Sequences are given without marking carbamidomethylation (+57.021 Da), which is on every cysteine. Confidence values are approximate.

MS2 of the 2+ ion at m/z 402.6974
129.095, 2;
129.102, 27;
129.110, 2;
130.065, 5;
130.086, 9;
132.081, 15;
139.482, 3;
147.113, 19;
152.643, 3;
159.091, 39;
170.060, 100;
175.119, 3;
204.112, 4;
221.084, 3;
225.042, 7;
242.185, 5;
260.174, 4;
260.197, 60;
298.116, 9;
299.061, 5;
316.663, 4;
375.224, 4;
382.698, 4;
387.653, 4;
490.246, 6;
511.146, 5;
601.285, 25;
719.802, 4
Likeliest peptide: WQDDLK (secure, 98%)
Mods: none
Elemental formula: C36H53N9O12
Calculated mass: 803.3814 Da
Mass error: -1.4 ppm
Bonds covered: 4 of 5
Protein: MOB kinase activator 3B (MOB3B, Q86TA1)
Location: 100-105
Neutral mass: 803.380 Da
Order not shown by the fragments: W1-Q2
Explained peaks:
mz,ion
260.20,y2+
159.09,imm W
129.10,y1-H2O+
601.29,y5-NH3+
147.11,y1+
298.12,b2-NH3+
130.09,y1-NH3+
490.25,y4+
242.19,y2-H2O+
375.22,y3+

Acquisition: The sample derives from Homo sapiens. Enzyme used for proteolysis: trypsin. These are HCD spectra.